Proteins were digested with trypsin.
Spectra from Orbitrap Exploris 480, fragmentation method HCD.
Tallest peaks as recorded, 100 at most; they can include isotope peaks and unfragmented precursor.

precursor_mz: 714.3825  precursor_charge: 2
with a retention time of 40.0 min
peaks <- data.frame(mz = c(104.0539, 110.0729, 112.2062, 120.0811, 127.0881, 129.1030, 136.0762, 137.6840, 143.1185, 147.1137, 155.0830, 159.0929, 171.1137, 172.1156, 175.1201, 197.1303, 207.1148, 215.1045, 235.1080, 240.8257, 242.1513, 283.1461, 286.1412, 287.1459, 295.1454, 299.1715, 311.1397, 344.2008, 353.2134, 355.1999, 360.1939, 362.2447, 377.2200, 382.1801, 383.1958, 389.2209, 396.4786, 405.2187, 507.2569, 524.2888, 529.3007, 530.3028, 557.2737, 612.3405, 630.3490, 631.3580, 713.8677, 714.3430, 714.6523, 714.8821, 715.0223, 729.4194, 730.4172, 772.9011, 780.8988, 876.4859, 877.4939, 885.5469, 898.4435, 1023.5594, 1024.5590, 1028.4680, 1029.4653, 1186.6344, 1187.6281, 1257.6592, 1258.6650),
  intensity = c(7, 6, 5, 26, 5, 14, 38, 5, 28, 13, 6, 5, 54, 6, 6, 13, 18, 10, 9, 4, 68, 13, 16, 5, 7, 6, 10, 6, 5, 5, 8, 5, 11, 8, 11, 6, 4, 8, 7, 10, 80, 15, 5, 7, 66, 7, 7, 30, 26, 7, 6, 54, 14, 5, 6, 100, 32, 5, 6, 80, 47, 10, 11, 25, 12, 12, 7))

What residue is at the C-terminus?
The residue is lysine (K).

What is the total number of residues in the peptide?
Residue count: 13.

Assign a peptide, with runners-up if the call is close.
  GLAYFFVTPEGVK [almost certain, 99%]

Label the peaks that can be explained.
immonium F 120.0811
y1-18 129.1030
immonium Y 136.0762
a2 143.1185
y1 147.1137
b2 171.1137
b2 M+1 172.1156
AY-28 internal 207.1148
AY internal 235.1080
b3 242.1513
YF-28 internal 283.1461
EGV internal 286.1412
EGV internal M+1 287.1459
FF internal 295.1454
YF internal 311.1397
a4 377.2200
AYF internal 382.1801
PEGV internal 383.1958
b4 405.2187
y5 529.3007
y5 M+1 530.3028
y6-18 612.3405
y6 630.3490
y6 M+1 631.3580
y7 729.4194
y7 M+1 730.4172
y8 876.4859
y8 M+1 877.4939
y9 1023.5594
y9 M+1 1024.5590
y11 1257.6592
y11 M+1 1258.6650

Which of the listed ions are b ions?
b2, b3 and b4.